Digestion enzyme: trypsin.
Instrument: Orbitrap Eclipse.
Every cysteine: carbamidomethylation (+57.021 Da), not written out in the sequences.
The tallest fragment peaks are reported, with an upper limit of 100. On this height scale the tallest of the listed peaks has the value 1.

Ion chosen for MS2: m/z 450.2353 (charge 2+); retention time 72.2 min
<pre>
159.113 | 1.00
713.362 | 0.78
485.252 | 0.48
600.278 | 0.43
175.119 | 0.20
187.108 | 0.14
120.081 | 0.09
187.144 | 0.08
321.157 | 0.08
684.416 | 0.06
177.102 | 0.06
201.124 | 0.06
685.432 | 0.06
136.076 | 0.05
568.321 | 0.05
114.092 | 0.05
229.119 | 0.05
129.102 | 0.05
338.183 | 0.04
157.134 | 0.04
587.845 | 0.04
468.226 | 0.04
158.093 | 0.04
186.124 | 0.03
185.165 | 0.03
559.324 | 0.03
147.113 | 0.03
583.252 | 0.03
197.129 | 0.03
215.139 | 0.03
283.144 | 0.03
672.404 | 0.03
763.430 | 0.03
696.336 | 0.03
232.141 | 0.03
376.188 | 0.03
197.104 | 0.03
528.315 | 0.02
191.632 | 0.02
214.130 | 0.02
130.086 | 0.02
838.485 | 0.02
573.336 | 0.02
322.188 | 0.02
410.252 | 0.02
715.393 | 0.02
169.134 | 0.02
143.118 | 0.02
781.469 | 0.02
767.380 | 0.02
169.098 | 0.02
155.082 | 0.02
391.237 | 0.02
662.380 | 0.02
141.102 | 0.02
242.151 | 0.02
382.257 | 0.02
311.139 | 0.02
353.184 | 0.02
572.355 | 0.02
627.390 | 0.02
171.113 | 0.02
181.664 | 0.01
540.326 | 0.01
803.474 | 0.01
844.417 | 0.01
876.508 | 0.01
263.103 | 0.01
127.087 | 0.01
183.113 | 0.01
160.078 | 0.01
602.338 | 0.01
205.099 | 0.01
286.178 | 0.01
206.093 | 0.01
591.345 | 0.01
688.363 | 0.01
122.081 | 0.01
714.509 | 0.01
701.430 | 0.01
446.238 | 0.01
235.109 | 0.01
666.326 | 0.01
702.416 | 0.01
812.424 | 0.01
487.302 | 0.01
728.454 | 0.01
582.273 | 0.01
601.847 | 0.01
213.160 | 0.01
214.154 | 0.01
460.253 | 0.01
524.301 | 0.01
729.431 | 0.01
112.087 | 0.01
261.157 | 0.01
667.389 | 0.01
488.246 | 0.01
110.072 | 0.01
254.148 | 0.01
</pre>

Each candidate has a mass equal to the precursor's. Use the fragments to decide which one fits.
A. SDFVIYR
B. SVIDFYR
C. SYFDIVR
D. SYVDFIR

Option: B; peptide: SVIDFYR.

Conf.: 99%
Matched peaks: 112.09 Imm-R-NH3 | 120.08 Imm-F | 136.08 Imm-Y | 158.09 y1-NH3 | 159.11 a2 | 169.10 b2-H2O | 175.12 y1 | 185.17 int(VI-CO) | 187.11 b2 | 201.12 int(ID-CO) | 213.16 int(VI) | 229.12 int(ID) | 235.11 int(DF-CO) | 263.10 int(DF) | 283.14 int(FY-CO) | 311.14 int(FY) | 321.16 y2-NH3 | 338.18 y2 | 376.19 int(IDF) | 468.23 y3-NH3 | 485.25 y3 | 582.27 y4-H2O | 583.25 y4-NH3 | 600.28 y4 | 696.34 y5-NH3 | 713.36 y5 | 812.42 y6
Likely co-fragmented peptide: GRPVTGPGNRPLK [z=3] - 147.11 y1 | 214.13 b2 | 410.25 b4 | 568.32 b6 | 627.39 y5 | 684.42 y6 | 781.47 y7 | 838.49 y8